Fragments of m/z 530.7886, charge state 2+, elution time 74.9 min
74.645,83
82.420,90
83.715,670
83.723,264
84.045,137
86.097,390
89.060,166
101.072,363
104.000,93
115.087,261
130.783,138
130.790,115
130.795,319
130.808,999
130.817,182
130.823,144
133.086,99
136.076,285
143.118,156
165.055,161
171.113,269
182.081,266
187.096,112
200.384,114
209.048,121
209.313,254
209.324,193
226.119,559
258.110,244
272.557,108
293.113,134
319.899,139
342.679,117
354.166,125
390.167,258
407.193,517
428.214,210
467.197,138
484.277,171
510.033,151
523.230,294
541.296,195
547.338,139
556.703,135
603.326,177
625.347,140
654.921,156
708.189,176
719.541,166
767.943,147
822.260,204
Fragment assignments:
182.081 y1 +Y
407.193 y3 +PQ
171.113 b2 +AV
428.214 b4 +QE
541.296 b5 +L
293.113 y2-NH3
390.167 y3-NH3
143.118 a2
484.277 internal-QELL
84.045 E-H2O immonium
86.097 L/I immonium
101.072 Q immonium
136.076 Y immonium
Top candidate: AVQELLPQY (confident)
Theoretical neutral mass: 1059.5601 Da; Error: +2.4 ppm; Share of listed intensity explained: 30%; Bonds covered: 5 of 8; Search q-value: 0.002; Source protein: DNA replication licensing factor MCM7 (MCM7, P33993); Organism: Homo sapiens; Observed mass: 1059.563 Da; Order not fixed by the main ion series: A1-V2, Q3-E4, P7-Q8

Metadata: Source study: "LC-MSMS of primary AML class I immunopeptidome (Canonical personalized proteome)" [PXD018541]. Sample species: Homo sapiens. Enzyme field: none; sample not digested. The spectra were recorded on Q Exactive HF.